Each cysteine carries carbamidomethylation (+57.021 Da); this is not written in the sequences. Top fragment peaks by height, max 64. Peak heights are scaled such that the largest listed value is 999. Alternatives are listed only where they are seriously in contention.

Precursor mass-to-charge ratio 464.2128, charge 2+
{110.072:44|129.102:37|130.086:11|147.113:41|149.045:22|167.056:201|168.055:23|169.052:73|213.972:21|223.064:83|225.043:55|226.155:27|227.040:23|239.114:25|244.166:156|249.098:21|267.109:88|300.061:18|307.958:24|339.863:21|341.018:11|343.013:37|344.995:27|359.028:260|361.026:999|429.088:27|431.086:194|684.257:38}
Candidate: HESQSDPK (very likely, 90%)
PTMs: none
Elemental formula: C37H58N12O16
Calculated monoisotopic mass: 926.4094 Da
Cleavages seen: 3 of 7
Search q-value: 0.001
Protein's organism: Mus musculus
Order not fixed by the main ion series: H1-E2, S3-D6
Ion assignments:
{110.072:44 (Imm-H)|129.102:37 (y1-H2O)|130.086:11 (y1-NH3)|147.113:41 (y1)|149.045:22 (none)|167.056:201 (none)|168.055:23 (none)|169.052:73 (none)|213.972:21 (none)|223.064:83 (none)|225.043:55 (none)|226.155:27 (y2-H2O)|227.040:23 (none)|239.114:25 (a2)|244.166:156 (y2)|249.098:21 (b2-H2O)|267.109:88 (b2)|300.061:18 (none)|307.958:24 (none)|339.863:21 (none)|341.018:11 (none)|343.013:37 (none)|344.995:27 (none)|359.028:260 (none)|361.026:999 (none)|429.088:27 (none)|431.086:194 (none)|684.257:38 (b6)}

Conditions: The sample is from Mus musculus. Experimental condition: treatment: germ-free. The enzyme used for digestion was trypsin. Fragmentation type: HCD.